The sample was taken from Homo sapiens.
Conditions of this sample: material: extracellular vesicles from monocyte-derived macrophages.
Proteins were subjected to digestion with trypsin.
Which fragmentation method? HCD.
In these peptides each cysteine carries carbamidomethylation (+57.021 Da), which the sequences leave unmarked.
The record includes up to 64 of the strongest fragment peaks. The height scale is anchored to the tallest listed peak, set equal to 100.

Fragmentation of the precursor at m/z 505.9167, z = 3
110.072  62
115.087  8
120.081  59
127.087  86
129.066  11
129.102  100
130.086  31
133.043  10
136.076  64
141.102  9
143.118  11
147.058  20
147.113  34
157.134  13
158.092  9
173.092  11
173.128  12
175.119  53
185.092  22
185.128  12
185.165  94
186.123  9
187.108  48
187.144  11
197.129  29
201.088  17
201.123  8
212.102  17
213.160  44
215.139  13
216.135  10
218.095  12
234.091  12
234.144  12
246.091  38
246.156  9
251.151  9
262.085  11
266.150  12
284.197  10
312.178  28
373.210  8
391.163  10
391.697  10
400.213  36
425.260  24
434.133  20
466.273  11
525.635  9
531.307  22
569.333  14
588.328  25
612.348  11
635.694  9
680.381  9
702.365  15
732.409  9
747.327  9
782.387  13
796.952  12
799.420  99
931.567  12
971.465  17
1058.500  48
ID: [Carbamyl]-VLAMSGDPNYLHR - 0.99
Mods: carbamylation on the N-terminus
Formula: C65H102N20O20S
Precursor mass error: -1.1 ppm
Share of listed intensity explained: 33%
Bond coverage: 8 of 12
Protein match: Serine/threonine-protein phosphatase 2A 65 kDa regulatory subunit A alpha isoform (PPP2R1A, P30153)
Organism: Homo sapiens
Assigned peaks:
H immonium 110.072
a1 115.087
Y immonium 136.076
y1-NH3 158.092
y1 175.119
y2 312.178
y6-NH3²⁺ 391.697
y6²⁺ 400.213
y3 425.260
y4 588.328
y5 702.365
y6-NH3 782.387
y6 799.420
y8 971.465
y9 1058.500